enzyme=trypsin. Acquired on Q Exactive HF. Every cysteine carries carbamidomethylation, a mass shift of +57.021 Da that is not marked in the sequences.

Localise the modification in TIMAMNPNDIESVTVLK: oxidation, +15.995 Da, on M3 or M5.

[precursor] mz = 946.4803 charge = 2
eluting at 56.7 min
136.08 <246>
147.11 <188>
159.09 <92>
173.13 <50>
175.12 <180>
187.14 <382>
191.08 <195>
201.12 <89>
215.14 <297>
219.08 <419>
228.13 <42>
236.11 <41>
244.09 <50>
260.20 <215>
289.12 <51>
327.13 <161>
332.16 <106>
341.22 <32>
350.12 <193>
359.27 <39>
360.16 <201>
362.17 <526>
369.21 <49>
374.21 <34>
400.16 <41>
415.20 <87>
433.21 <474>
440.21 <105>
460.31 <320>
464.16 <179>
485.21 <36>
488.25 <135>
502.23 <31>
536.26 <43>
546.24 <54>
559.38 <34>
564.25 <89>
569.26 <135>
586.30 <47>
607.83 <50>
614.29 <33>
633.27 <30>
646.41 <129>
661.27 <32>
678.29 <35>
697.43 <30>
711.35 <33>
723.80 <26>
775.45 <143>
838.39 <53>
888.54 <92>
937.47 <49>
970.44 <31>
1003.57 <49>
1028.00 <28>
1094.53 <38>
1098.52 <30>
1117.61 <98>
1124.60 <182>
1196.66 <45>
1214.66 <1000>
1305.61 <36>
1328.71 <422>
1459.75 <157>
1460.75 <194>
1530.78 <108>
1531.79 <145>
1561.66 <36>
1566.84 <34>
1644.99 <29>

The fragment evidence, b3 at 362.17, b4 at 433.21 and y13 at 1459.75, agrees with M3 but not with M5. Assigned site M3: TIM[Oxidation]AMNPNDIESVTVLK.

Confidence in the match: 99%
Peak labels:
147.11: y1
260.20: y2
359.27: y3
460.31: y4
559.38: y5
646.41: y6
775.45: y7
888.54: y8
1003.57: y9
1117.61: y10
1214.66: y11
607.83: y11^2
1328.71: y12
1459.75: y13
1530.78: y14
215.14: b2
362.17: b3
433.21: b4
564.25: b5
678.29: b6
1196.66: y11-H2O
369.21: b4-CH4SO
415.20: b4-H2O
546.24: b5-H2O
614.29: b6-CH4SO
661.27: b6-NH3
711.35: b7-CH4SO
187.14: a2
536.26: a5
937.47: precursor-H2O^2
173.13: VT-CO internal
191.08: M[Oxidation]A-CO internal
201.12: VT internal
219.08: M[Oxidation]A internal
327.13: PND internal
332.16: IM[Oxidation]A internal
350.12: M[Oxidation]AM internal
440.21: PNDI internal
464.16: M[Oxidation]AMN internal
569.26: PNDIE internal
1460.75: y13 iso1
1531.79: y14 iso1